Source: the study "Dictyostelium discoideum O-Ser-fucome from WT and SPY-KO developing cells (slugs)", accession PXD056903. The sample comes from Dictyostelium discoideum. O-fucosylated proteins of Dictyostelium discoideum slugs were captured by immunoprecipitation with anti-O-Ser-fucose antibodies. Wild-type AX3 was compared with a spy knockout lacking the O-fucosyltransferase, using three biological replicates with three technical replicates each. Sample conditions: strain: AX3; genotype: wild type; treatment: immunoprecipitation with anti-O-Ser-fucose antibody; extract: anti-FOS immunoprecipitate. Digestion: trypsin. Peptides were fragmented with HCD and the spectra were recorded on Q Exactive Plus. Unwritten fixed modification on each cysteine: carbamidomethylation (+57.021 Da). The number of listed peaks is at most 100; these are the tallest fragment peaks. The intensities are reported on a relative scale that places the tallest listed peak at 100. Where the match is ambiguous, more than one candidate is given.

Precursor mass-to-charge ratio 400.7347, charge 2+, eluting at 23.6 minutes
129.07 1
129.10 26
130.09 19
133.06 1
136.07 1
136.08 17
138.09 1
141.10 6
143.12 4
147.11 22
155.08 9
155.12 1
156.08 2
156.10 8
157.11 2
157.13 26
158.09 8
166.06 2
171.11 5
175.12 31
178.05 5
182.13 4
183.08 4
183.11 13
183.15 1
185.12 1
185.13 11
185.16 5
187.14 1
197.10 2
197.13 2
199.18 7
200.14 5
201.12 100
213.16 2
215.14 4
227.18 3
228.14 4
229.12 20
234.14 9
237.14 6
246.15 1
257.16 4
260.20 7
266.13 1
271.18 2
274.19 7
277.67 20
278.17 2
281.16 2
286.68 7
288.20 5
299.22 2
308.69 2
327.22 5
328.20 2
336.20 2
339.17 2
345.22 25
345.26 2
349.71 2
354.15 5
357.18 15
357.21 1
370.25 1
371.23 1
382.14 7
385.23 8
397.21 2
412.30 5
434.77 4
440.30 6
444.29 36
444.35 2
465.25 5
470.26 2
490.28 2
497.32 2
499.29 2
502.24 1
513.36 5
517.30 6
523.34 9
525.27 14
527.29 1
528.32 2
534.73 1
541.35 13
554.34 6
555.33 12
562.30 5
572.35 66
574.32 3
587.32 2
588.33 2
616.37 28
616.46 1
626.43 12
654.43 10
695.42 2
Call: DIQVAVR
Estimated probability: 95%
PTMs: none
Molecular formula: C34H61N11O11
Monoisotopic mass: 799.4552 Da
Explained intensity: 45%
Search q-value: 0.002
Species: Dictyostelium discoideum
Precursor neutral mass: 799.455 Da
Peak identities:
| m/z | ion |
|---|---|
| 143.12 | internal VA-CO |
| 157.11 | y1-H2O |
| 158.09 | y1-NH3 |
| 171.11 | internal VA |
| 175.12 | y1 |
| 200.14 | internal QV-CO |
| 201.12 | a2 |
| 228.14 | internal QV |
| 229.12 | b2 |
| 257.16 | y2-NH3 |
| 274.19 | y2 |
| 286.68 | y5^2 |
| 327.22 | y3-H2O |
| 328.20 | y3-NH3 |
| 339.17 | b3-H2O |
| 345.22 | y3 |
| 357.18 | b3 |
| 444.29 | y4 |
| 555.33 | y5-NH3 |
| 572.35 | y5 |